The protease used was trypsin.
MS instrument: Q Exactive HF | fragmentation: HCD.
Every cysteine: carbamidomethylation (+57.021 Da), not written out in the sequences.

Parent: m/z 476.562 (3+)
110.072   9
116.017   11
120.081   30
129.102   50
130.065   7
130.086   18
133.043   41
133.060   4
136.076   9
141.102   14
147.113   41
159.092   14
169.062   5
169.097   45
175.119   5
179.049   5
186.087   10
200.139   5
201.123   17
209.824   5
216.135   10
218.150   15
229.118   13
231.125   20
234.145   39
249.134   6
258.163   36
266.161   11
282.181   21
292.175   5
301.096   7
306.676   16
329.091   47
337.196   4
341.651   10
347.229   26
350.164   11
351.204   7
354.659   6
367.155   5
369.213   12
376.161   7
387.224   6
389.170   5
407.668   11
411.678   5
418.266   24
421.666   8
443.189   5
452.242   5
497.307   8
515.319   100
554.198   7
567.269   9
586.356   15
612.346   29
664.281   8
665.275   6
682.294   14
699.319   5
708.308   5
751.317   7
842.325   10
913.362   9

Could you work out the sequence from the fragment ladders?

Taking the precursor at m/z 476.562 with its charge of 3+, we get a neutral mass of 1426.664 Da.

y-ion ladder, read starting at the C-terminus, from H2O plus a proton (19.018):
y1 147.113: +128.095 = K
y2 234.145: +87.032 = S
y3 347.229: +113.084 = L/I
y4 418.266: +71.037 = A
y5 515.319: +97.053 = P
y6 586.356: +71.037 = A
Beyond the last y ion, up to the whole peptide (MH+): 841.32 = an unresolved gap

The b ions, taken from the N-terminus, build up from a proton (1.007):
b2 266.161: +265.154 = a gap that may be H + K (this step gives no order)
b3 452.242: +186.081 = W
b4 567.269: +115.027 = D
b5 682.294: +115.025 = D
b6 842.325: +160.031 = C(+57.02)
b7 913.362: +71.037 = A

Combined: {265.154}WDDCAPALSK. These steps give only the mass of each gap. Read L as L or I.

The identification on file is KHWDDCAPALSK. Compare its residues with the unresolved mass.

- KH: calculated 265.154, observed 265.154
Whole peptide: calculated 1426.666 Da, measured 1426.664.

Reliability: 99%
Assigned peaks:
ion	m/z
imm(H)	110.072
y1-H2O	129.102
y1-NH3	130.086
imm(C(cam))	133.043
internal AP-CO	141.102
y1	147.113
imm(W)	159.092
internal AP	169.097
y4-NH3 2+	201.123
y2-H2O	216.135
y2	234.145
b2-NH3	249.134
y5 2+	258.163
b2	266.161
internal PAL	282.181
b5 2+	341.651
y3	347.229
internal PALS	369.213
y4	418.266
b6 2+	421.666
b3	452.242
y5-H2O	497.307
y5	515.319
internal HWDD	554.198
b4	567.269
y6	586.356
b5-H2O	664.281
b5	682.294
b6	842.325
b7	913.362